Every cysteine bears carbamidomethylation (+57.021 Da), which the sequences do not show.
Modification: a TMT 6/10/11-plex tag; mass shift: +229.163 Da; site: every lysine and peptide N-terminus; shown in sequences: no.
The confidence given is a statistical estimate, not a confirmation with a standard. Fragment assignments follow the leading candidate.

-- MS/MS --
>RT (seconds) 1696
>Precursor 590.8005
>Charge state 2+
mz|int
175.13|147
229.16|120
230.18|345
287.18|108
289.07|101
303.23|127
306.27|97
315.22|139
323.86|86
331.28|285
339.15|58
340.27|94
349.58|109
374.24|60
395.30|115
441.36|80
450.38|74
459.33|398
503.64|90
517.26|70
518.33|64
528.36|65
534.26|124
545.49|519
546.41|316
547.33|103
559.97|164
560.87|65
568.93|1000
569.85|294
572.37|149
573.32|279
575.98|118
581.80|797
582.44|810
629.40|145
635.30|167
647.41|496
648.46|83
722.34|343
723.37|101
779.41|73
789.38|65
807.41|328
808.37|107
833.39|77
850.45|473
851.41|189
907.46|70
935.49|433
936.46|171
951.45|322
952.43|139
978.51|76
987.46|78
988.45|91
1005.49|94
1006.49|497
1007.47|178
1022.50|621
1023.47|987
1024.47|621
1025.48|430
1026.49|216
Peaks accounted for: 175.13 is y(1)+ +R, 374.24 is y(3)+ +QA, 534.26 is y(4)+ +C, 635.30 is y(5)+ +T, 722.34 is y(6)+ +S, 850.45 is y(7)+ +Q, 331.28 is b(1)+ +T, 459.33 is b(2)+ +Q, 647.41 is b(4)+ +ST, 807.41 is b(5)+ +C, 935.49 is b(6)+ +Q, 1006.49 is b(7)+ +A, 229.16 is y(2)-NH3+, 517.26 is y(4)-NH3+, 833.39 is y(7)-NH3+, 441.36 is b(2)-H2O+, 528.36 is b(3)-H2O+, 629.40 is b(4)-H2O+, 789.38 is b(5)-H2O+, 988.45 is b(7)-H2O+, 303.23 is a(1)+, 779.41 is a(5)+, 907.46 is a(6)+, 978.51 is a(7)+, 581.80 is precursor-H2O++, 648.46 is b(4)+ 13C, 723.37 is y(6)+ 13C, 808.37 is b(5)+ 13C, 851.41 is y(7)+ 13C, 936.46 is b(6)+ 13C, 1007.47 is b(7)+ 13C
Suggested sequence: TQSTCQAR
Probability correct: 99%
Chemical formula: C43[13C]4H82N15[15N]O17S
Precursor error: -0.4 ppm
Bonds covered: 7 of 7
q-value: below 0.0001
Protein: Tyrosine-protein phosphatase non-receptor type 23 (PTPN23, Q9H3S7)

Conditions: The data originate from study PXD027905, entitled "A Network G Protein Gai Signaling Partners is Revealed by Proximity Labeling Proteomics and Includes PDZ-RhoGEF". Organism of origin: Homo sapiens. Digestion enzyme: trypsin. Note that the data were acquired on Orbitrap Fusion with CID fragmentation. The fragment scans are low resolution (about ±0.5 m/z).